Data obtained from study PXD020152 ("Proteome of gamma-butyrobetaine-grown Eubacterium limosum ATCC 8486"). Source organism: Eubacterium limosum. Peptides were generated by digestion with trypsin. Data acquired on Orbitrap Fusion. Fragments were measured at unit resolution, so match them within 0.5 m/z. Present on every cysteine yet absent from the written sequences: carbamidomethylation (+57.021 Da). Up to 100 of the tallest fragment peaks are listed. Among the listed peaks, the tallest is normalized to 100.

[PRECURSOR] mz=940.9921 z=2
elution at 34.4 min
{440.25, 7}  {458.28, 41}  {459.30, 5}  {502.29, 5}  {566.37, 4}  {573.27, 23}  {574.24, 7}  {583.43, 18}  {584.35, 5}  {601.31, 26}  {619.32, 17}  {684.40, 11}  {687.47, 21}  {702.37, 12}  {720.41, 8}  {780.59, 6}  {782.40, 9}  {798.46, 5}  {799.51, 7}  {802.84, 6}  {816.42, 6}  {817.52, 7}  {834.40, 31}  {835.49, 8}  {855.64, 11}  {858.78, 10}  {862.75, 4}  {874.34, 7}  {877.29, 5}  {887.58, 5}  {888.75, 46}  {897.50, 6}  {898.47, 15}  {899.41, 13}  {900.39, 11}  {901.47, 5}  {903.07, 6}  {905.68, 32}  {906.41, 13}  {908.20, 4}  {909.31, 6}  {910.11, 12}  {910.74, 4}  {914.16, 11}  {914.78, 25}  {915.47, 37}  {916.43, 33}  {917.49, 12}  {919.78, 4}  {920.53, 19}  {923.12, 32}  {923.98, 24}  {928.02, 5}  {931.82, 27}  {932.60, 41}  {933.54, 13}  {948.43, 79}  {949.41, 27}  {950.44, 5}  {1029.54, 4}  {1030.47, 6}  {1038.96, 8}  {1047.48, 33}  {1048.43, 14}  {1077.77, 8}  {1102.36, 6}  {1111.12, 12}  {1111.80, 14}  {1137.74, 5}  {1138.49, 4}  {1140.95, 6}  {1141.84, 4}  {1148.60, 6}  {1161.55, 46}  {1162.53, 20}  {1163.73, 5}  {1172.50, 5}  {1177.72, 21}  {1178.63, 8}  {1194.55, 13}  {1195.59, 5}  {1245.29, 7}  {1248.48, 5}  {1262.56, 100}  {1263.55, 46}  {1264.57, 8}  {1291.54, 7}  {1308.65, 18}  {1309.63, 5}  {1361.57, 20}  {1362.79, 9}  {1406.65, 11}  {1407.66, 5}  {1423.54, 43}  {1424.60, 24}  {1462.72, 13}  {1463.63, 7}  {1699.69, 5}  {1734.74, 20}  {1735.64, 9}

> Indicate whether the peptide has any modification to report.
No, there is none to report.

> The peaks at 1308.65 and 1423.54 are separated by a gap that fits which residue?
Observed difference: 114.89. Matching residue: aspartate (D). Residue mass: 115.03.

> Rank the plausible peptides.
GLFTTVTNVNFNDPTIK
Assignment confidence: firm
Close rivals: none

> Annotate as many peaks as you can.
y4-H2O = 440.25, y4 = 458.28, y4 13C = 459.30, b5-H2O = 502.29, y5 = 573.27, y5 13C = 574.24, b6-H2O = 601.31, b6 = 619.32, y6 = 687.47, b7-H2O = 702.37, b7 = 720.41, y14++ = 782.40, y7 or b8 = 834.40, b9-H2O = 915.47, precursor-H2O++ = 931.82, y8 = 948.43, y8 13C = 949.41, y9 = 1047.48, y9 13C = 1048.43, y10 = 1161.55, y10 13C = 1162.53, b11 = 1194.55, b11 13C = 1195.59, y11 = 1262.56, y11 13C = 1263.55, b12-NH3 = 1291.54, b12 = 1308.65, b12 13C = 1309.63, y12 = 1361.57, b13-NH3 = 1406.65, b13-NH3 13C = 1407.66, b13 = 1423.54, b13 13C = 1424.60, y13 = 1462.72, y13 13C = 1463.63, b16 = 1734.74, b16 13C = 1735.64